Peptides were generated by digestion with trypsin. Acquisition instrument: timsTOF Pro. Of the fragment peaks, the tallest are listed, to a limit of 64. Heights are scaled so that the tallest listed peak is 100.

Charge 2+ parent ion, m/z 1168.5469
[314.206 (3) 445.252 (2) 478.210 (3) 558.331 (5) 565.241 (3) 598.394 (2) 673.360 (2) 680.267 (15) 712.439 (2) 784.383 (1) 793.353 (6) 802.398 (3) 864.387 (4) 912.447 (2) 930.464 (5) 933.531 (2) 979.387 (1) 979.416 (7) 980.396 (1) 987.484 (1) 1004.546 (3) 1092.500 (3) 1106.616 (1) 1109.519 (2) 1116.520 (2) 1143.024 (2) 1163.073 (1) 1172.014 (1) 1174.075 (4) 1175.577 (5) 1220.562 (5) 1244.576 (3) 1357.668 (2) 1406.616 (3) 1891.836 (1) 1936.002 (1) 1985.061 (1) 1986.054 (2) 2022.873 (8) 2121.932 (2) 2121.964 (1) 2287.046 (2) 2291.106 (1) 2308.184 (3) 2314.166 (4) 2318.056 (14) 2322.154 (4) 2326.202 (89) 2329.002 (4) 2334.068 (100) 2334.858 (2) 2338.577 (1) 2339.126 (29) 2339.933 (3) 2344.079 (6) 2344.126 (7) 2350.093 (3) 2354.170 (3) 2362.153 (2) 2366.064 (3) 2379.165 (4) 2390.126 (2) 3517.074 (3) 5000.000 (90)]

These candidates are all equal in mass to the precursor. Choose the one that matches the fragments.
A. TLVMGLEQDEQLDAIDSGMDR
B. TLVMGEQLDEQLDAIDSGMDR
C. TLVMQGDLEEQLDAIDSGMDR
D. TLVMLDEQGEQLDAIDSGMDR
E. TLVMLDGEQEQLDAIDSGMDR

D fits best. Matched b and y ions per candidate: 17 for A, 17 for B, 17 for C, 22 for D and 19 for E.

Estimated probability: 0.98
Fragment matches:
ion	m/z
b_3	314.206
b_4	445.252
y_4	478.210
b_5	558.331
y_5	565.241
b_6	673.360
y_6	680.267
b_7-H2O	784.383
y_7	793.353
b_7	802.398
y_8	864.387
b_8-H2O	912.447
b_8	930.464
y_9	979.416
b_9	987.484
y_10	1092.500
y_20-NH3++	1109.519
b_10	1116.520
y_11	1220.562
b_11	1244.576
b_12	1357.668
y_13	1406.616
y_17	1891.836
y_18	2022.873
y_19	2121.932